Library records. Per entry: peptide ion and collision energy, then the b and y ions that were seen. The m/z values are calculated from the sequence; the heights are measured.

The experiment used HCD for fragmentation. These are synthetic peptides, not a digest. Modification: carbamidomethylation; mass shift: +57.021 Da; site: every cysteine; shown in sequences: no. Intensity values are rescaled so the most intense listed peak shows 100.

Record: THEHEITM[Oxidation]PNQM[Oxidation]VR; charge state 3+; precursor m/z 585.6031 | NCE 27
175.119 3 y1
239.114 9 b2
274.187 3 y2
275.144 1 y4++
317.633 8 b5++
368.156 3 b3
374.175 9 b6++
380.692 52 y6++
421.223 5 y3
424.698 28 b7++
454.210 12 y7++
498.216 48 b8++
504.734 5 y8++
505.215 5 b4
549.281 12 y4
603.764 3 b10++
634.258 17 b5
663.324 8 y5
667.793 2 b11++
694.326 1 y11++
741.311 1 b12++
747.342 14 b6
758.848 4 y12++
760.377 100 y6
848.390 9 b7
907.412 7 y7
995.425 15 b8
1008.460 4 y8

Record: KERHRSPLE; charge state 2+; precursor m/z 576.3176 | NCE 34
148.060 100 y1
258.145 12 b2
261.145 64 y2
354.207 2 b5++
446.249 11 b7++
512.270 2 y8++
891.491 31 b7
1004.575 13 b8
1023.533 7 y8

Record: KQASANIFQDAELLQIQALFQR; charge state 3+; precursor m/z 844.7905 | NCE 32
175.119 26 y1
303.178 21 y2
328.198 6 b3
450.246 49 y3
486.267 7 b5
552.278 24 b10++
563.330 32 y4
587.796 14 b11++
600.310 16 b6
634.367 55 y5
652.318 25 b12++
708.859 10 b13++
713.394 50 b7
762.426 100 y6
860.462 27 b8
875.510 87 y7
988.521 17 b9
1003.568 98 y8
1103.548 10 b10
1116.652 57 y9
1174.585 15 b11
1229.736 19 y10
1303.628 35 b12
1358.779 12 y11
1416.712 14 b13
1529.796 5 b14
1544.843 5 y13

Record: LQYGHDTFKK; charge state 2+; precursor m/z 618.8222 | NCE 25
147.113 33 y1
242.150 75 b2
275.208 12 y2
405.213 7 b3
498.251 32 y8++
523.324 17 y4
545.769 7 b9++
562.280 21 y9++
599.294 5 b5
638.351 8 y5
714.321 12 b6
775.410 10 y6
815.368 4 b7
832.431 33 y7
962.437 15 b8
995.495 100 y8
1090.532 25 b9

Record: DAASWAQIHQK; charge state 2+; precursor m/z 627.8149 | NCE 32
147.113 58 y1
187.071 100 b2
258.108 50 b3
275.171 20 y2
345.140 24 b4
412.230 48 y3
455.748 20 y7++
499.264 36 y8++
525.314 20 y4
534.783 22 y9++
602.257 13 b6
653.373 22 y5
724.410 70 y6
843.400 8 b8
910.489 36 y7
980.458 11 b9
997.521 33 y8
1068.558 11 y9

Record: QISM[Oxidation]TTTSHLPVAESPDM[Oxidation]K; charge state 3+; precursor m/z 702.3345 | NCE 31
147.113 13 y1
242.150 22 b2
294.148 34 y2
329.182 6 b3
495.234 44 y9++
502.229 9 b9++
506.228 32 y4
593.260 24 y5
620.306 3 y11++
714.345 5 y13++
722.303 12 y6
764.869 11 y14++
793.340 37 y7
815.393 16 y15++
888.911 4 y16++
892.408 13 y8
932.427 27 y17++
989.461 100 y9
1102.545 8 y10

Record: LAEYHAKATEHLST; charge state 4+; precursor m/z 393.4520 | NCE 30
120.066 100 y1
185.128 40 b2
207.098 48 y2
293.645 1 y5++
307.650 2 b5++
314.171 9 b3
417.875 16 b11+++
419.879 4 y11+++
457.241 10 y4
462.893 2 y12+++
479.254 16 y9++
486.572 10 y13+++
547.783 23 y10++
557.780 2 b10++
586.283 7 y5
614.293 3 b5
626.309 55 b11++
629.315 29 y11++
685.330 10 b6
687.331 4 y6
693.836 11 y12++
758.368 7 y7
886.463 5 y8
957.500 8 y9

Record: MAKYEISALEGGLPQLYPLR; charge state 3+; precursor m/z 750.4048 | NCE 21
175.119 2 y1
203.085 1 b2
331.180 1 b3
385.256 25 y3
443.761 100 y7++
447.723 4 b8++
500.303 4 y8++
504.265 5 b9++
548.319 16 y4
557.324 3 y10++
568.786 5 b10++
597.297 3 b11++
621.846 2 y11++
623.286 2 b5
625.808 23 b12++
678.388 2 y12++
682.350 13 b13++
736.370 8 b6
789.462 5 y6
794.906 4 b15++
823.402 2 b7
851.448 6 b16++
886.515 97 y7
894.439 7 b8
932.979 3 b17++
1007.523 6 b9
1056.620 4 y9
1113.641 7 y10
1136.566 3 b10
1242.684 4 y11
1250.609 17 b12
1363.693 21 b13

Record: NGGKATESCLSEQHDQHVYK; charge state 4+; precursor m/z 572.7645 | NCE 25
329.661 5 b7++
453.193 7 b9++
515.237 13 y12+++
527.757 7 y8++
544.247 18 y13+++
592.278 5 y9++
620.944 12 y15+++
635.794 100 y10++
644.623 27 y16+++
658.315 12 b7
692.336 94 y11++
706.329 25 y18+++
725.336 64 y19+++
745.348 4 b8
772.352 39 y12++
815.868 51 y13++
880.389 14 y14++
905.378 4 b9

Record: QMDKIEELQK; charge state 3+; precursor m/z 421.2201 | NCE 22
147.113 24 y1
194.631 3 y3++
259.153 3 y4++
260.106 3 b2
275.171 14 y2
323.674 4 y5++
380.216 18 y6++
388.255 33 y3
444.263 31 y7++
494.244 6 b8++
501.777 100 y8++
503.228 5 b4
517.298 78 y4
558.274 15 b9++
567.297 42 y9++
646.341 53 y5
759.425 15 y6
987.482 2 b8

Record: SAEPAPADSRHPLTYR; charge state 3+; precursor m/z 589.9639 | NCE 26
159.076 16 b2
175.119 1 y1
288.119 8 b3
325.187 2 y5++
385.172 1 b4
439.230 1 y3
456.209 1 b5
515.283 9 y8++
572.797 1 y9++
608.315 1 y10++
649.367 1 y5
656.841 24 y11++
692.360 6 y12++
740.886 100 y13++
805.408 10 y14++
840.926 1 y15++

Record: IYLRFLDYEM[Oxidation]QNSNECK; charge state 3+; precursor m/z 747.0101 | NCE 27
147.113 20 y1
277.155 26 b2
307.143 50 y2
390.239 2 b3
403.750 2 b6++
436.186 14 y3
440.185 7 y7++
461.263 8 b7++
513.703 32 y8++
542.795 7 b8++
546.340 15 b4
550.229 23 y4
578.224 4 y9++
607.316 17 b9++
637.261 62 y5
659.756 7 y10++
680.834 12 b10++
693.408 13 b5
717.269 3 y11++
744.863 6 b11++
751.304 74 y6
801.885 4 b12++
806.492 47 b6
845.401 3 b13++
879.362 47 y7
921.519 100 b7
925.396 8 y14++
966.943 4 b15++
981.938 42 y15++
1026.398 39 y8
1046.959 3 b16++
1063.469 25 y16++
1084.583 51 b8
1155.441 10 y9
1213.625 60 b9
1318.504 4 y10
1360.661 16 b10
1433.531 4 y11
1488.719 3 b11
1602.762 2 b12

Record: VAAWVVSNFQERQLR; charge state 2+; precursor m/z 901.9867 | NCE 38
171.113 89 b2
175.119 81 y1
242.150 87 b3
288.203 14 y2
416.262 34 y3
428.229 100 b4
488.770 8 y7++
527.298 45 b5
545.791 8 y8++
572.363 27 y4
589.307 11 y9++
626.366 7 b6
638.841 15 y10++
688.376 12 y11++
701.405 4 y5
781.415 28 y12++
816.934 31 y13++
829.464 3 y6
852.452 21 y14++
976.532 7 y7
1090.575 4 y8
1102.568 5 b10
1177.607 26 y9
1276.676 24 y10
1375.744 15 y11
1387.712 10 b12
1515.770 6 b13
1561.823 5 y12
1628.854 8 b14
1632.860 3 y13

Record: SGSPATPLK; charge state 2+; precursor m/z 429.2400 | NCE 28
145.061 30 b2
147.113 17 y1
232.093 21 b3
260.197 5 y2
313.697 100 y6++
357.213 13 y7++
357.250 29 y3
458.297 21 y4
529.334 20 y5
626.387 88 y6
713.419 12 y7
770.441 9 y8